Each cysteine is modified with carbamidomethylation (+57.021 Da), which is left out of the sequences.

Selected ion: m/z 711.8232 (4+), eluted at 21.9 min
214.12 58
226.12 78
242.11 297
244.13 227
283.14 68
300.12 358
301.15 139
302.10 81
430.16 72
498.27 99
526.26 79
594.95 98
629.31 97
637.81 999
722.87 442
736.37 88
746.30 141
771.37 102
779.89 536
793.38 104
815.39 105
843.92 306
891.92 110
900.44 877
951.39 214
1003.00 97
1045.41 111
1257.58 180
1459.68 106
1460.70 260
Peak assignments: 637.81: y13^2+; 722.87: y15^2+; 779.89: y16^2+; 843.92: y18^2+; 900.44: y19^2+; 302.10: b3; 746.30: b8; 1045.41: b11; 629.31: y13-17^2+; 771.37: y16-17^2+; 891.92: y19-17^2+; 242.11: internal-P[Oxidation]GA; 244.13: internal-KD; 300.12: internal-P[Oxidation]GE; 301.15: internal-DGK; 526.26: internal-P[Oxidation]GANGL
Likeliest peptide: GEDGKDGSP[Oxidation]GEP[Oxidation]GANGLP[Oxidation]GAAGERGAP[Oxidation]GFR (tentative, 40%)
Measured neutral mass: 2843.264 Da

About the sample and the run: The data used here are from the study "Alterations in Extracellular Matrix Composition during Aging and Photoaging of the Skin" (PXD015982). Species: Homo sapiens. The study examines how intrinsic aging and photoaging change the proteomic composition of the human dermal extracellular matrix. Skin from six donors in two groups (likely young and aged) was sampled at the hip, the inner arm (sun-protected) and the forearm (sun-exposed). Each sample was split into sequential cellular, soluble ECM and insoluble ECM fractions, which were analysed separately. The enzyme used for digestion was trypsin. Run on LTQ Orbitrap Velos.